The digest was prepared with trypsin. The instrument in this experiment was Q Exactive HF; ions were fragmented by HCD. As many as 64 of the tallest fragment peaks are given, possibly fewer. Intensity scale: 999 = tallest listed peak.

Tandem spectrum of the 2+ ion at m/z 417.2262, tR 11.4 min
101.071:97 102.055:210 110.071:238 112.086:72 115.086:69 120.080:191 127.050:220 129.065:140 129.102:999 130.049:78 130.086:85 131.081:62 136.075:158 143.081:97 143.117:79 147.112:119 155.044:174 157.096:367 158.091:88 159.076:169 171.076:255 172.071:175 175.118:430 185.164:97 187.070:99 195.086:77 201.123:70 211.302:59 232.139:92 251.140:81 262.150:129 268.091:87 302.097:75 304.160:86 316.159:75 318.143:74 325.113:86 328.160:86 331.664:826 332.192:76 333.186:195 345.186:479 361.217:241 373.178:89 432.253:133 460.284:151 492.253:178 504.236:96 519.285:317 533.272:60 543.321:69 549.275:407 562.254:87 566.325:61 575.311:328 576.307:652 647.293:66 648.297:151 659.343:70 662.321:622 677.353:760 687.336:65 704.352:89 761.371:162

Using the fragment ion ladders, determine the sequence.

The precursor at m/z 417.2262 with charge 2+ has a neutral mass of 832.438 Da.

y series, reading in from the C-terminus, initial value water plus a proton (19.018):
y1 175.118: +156.100 = R
y2 232.139: +57.021 = G
y3 333.186: +101.047 = T
y4 432.253: +99.067 = V
y5 519.285: +87.032 = S
y6 576.307: +57.022 = G
y7 677.353: +101.046 = T
Delta (MH+ - last y): 156.09 = a gap that fits R, or G + V (order open)

What the steps support is <156.09>TGSVTGR; they leave the rest open.

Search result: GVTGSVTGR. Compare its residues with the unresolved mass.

156.09 = GV (calculated 156.090)
Whole peptide: calculated 832.440 Da, measured 832.438.

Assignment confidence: very strong
Fragment assignments:
y1 175.12
y2 232.14
y3 333.19
y4 432.25
y5 519.29
y6 576.31
y7 677.35
b2 157.10
y1-NH3 158.09
y3-NH3 316.16
y5-H2O++ 251.14
a2 129.10
imm. R-NH3 112.09